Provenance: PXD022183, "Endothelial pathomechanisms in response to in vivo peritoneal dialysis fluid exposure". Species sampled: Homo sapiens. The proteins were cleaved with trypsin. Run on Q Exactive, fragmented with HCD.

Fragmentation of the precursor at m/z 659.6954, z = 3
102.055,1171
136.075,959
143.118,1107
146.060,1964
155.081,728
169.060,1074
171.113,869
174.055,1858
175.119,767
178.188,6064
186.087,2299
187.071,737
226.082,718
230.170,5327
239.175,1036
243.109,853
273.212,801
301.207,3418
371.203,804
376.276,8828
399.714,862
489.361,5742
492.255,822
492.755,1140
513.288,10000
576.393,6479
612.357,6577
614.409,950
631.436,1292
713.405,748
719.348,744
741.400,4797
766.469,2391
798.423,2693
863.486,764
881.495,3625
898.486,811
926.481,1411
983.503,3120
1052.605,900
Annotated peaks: {"y1+ +K[TMT6plex]": 376.276, "y2+ +L": 489.361, "y3+ +S": 576.393, "y4+ +W[Trp->Kynurenin]": 766.469, "y5+ +D": 881.495, "b1+ +[TMT6plex]-A": 301.207, "b3+ +PD": 513.288, "b4+ +V": 612.357, "b5+ +E": 741.400, "b6+ +G": 798.423, "b7+ +Q": 926.481, "b8+ +G": 983.503, "y5-H2O+": 863.486, "a1+": 273.212, "a5+": 713.405, "a7+": 898.486, "int. GL-CO": 143.118, "int. EG-H2O": 169.060, "int. GL": 171.113, "int. GQ": 186.087, "int. EG": 187.071, "int. GQG": 243.109, "immonium E": 102.055, "whole tag": 230.170}
Possible peptides: {"[TMT6plex]-APDVEGQGLDW[Trp->Kynurenin]SLK[TMT6plex]": 0.90}
Formula: C82[13C]8H143N19[15N]2O28 | Monoisotopic mass: 1976.0621 Da | Precursor error: +1.2 ppm | Explained intensity: 78% | Bond coverage: 12 of 13 | Source protein: Neuroblast differentiation-associated protein AHNAK (AHNAK, Q09666) | Location: 1112-1125 | Order not fixed by the main ion series: P2-D3